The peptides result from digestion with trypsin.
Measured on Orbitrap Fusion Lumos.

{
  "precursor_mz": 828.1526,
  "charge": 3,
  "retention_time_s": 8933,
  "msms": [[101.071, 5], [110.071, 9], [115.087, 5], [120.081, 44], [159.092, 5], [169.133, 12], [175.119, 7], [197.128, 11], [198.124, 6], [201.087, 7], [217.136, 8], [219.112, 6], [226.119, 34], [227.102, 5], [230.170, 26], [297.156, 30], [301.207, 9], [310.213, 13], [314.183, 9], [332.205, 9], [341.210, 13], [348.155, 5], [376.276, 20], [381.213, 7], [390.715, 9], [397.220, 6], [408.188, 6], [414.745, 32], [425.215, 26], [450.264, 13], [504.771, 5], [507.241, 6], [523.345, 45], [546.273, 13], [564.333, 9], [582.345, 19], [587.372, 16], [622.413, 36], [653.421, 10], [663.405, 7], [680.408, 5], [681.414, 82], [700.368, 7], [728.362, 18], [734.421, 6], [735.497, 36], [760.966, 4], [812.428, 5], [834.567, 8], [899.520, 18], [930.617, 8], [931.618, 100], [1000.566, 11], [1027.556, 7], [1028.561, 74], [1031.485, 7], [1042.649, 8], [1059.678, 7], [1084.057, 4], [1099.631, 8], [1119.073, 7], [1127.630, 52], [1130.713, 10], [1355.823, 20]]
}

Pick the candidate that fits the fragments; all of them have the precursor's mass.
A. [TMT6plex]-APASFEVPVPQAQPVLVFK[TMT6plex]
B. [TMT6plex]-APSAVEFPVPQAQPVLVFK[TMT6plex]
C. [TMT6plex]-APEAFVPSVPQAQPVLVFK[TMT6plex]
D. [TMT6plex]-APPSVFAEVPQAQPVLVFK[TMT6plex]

D = [TMT6plex]-APPSVFAEVPQAQPVLVFK[TMT6plex]. Matched b and y fragment ions: 12 for A, 12 for B, 12 for C and 15 for D.

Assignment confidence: firm, 99%
Fragment annotation: Q immonium (101.07), F immonium (120.08), int(VP-28) (169.13), int(VP) (197.13), int(PQ-28) (198.12), int(AE) (201.09), int(FA) (219.11), int(PQ) (226.12), tag ion (230.17), int(PQA) (297.16), b1 (301.21), int(PVL) (310.21), int(FAE) (348.16), y1 (376.28), int(PPSV) (381.21), int(PQAQ) (425.22), y2 (523.35), b4-18 (564.33), b4 (582.35), y3 (622.41), a5 (653.42), b5-18 (663.41), b5 (681.41), y4 (735.50), y5 (834.57), b7 (899.52), y6 (931.62), a8 (1000.57), b8 (1028.56), y7-17 (1042.65), y7 (1059.68), a9 (1099.63), b9 (1127.63), y8 (1130.71), y10 (1355.82)